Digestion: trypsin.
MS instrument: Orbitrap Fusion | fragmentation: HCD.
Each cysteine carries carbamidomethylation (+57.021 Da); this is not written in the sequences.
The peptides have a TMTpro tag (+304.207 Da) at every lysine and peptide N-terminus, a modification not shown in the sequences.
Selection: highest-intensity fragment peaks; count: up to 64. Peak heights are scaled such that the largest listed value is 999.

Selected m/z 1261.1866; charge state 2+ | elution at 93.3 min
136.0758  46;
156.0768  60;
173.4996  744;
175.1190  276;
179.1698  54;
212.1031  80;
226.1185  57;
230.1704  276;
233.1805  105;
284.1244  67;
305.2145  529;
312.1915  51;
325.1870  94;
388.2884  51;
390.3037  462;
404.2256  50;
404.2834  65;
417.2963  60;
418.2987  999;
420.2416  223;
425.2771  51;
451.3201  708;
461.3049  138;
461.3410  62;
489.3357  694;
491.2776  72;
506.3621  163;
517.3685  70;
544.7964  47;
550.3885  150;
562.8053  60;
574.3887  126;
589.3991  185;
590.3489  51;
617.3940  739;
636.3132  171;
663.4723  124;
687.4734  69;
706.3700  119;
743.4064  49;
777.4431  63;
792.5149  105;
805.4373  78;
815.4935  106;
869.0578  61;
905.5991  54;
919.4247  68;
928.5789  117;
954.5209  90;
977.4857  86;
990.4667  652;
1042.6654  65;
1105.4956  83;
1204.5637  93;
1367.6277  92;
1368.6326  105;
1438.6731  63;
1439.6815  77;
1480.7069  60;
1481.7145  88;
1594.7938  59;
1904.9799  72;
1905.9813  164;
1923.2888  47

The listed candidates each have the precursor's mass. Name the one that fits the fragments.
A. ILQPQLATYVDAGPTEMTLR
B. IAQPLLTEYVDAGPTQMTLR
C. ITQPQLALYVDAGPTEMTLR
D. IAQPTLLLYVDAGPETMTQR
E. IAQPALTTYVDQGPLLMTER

(D)
Matched b and y ions: 2 for A, 6 for B, 2 for C, 15 for D and 5 for E.

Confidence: secure
Annotated peaks:
| m/z | ion |
|---|---|
| 175.12 | y1 +R |
| 404.23 | y3 +TQ |
| 636.31 | y5 +TM |
| 919.42 | y8 +GPE |
| 990.47 | y9 +A |
| 1105.50 | y10 +D |
| 1204.56 | y11 +V |
| 1367.63 | y12 +Y |
| 1480.71 | y13 +L |
| 1904.98 | y17 |
| 418.30 | b1 +I |
| 489.34 | b2 +A |
| 617.39 | b3 +Q |
| 815.49 | b5 +PT |
| 928.58 | b6 +L |
| 390.30 | a1 |
| 461.34 | a2 |
| 589.40 | a3 |
| 226.12 | QP internal |
| 284.12 | GPE internal |
| 312.19 | PTL internal |
| 425.28 | PTLL internal |
| 136.08 | imm(Y) |
| 305.21 | cleaved tag |
| 1368.63 | y12 13C |
| 1481.71 | y13 13C |
| 1905.98 | y17 13C |